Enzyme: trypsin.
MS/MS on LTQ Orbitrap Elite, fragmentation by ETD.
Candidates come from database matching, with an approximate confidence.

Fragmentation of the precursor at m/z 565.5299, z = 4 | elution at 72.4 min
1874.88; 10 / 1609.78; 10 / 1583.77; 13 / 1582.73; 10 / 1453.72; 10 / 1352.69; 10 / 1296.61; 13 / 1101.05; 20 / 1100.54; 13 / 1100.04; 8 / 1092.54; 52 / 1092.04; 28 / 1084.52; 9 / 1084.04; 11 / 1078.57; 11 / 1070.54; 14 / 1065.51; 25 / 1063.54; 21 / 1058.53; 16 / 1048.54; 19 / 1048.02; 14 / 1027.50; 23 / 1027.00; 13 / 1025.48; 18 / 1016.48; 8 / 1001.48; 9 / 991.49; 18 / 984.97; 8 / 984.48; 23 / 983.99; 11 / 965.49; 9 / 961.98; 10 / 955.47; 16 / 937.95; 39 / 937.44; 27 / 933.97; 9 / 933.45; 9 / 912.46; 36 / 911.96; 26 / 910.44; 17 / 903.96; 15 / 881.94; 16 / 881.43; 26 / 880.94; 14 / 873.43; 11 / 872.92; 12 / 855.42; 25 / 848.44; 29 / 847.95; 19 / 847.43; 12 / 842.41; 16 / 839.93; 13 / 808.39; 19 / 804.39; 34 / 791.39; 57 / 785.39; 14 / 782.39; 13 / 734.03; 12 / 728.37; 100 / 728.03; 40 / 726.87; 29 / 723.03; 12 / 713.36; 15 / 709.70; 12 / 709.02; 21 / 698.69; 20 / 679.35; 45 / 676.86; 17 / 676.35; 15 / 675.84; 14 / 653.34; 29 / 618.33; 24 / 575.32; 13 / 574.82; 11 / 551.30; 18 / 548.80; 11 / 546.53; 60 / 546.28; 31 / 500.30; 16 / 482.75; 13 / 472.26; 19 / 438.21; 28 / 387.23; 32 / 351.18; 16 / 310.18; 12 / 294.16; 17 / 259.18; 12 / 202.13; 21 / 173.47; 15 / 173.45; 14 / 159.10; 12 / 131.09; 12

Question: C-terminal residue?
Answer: Lysine, i.e. K.

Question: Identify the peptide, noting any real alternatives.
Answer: QIQEHEQDSALREQLSGYK
Estimated confidence: almost certain, 99%

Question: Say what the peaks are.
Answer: c13(2+) (791.39), z6 (679.35), z16(2+) M+1 (937.95), c15(2+) M+1 (912.46), z14(2+) (804.39), c3 (387.23), c5 (653.34), c12(2+) (726.87), z4 (438.21), z16(2+) (937.44), c15(2+) (911.96), c18(2+) (1065.51), c14(2+) (855.42), z11(2+) (618.33), c17(2+) M+1 (984.48), z7 (808.39), c8 (1025.48), z5 (551.30), z2 (294.16), c7 (910.44), z3 (351.18), c16(2+) (955.47), z12(2+) M+1 (676.35), z12(2+) (675.84), z8(2+) (482.75), c6 (782.39), c11 (1296.61), z10(2+) M+1 (575.32), z15(2+) (872.92), c2 (259.18), z1 (131.09), y2 (310.18), c17(2+) (983.99), z10(2+) (574.82), z17(2+) (1001.48)

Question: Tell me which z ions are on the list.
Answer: z1, z2, z3, z4, z5, z6, z7, z8, z10, z11, z12, z14, z15, z16 and z17.

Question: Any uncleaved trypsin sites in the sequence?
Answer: The missed-cleavage count is 1, with no cut after R12.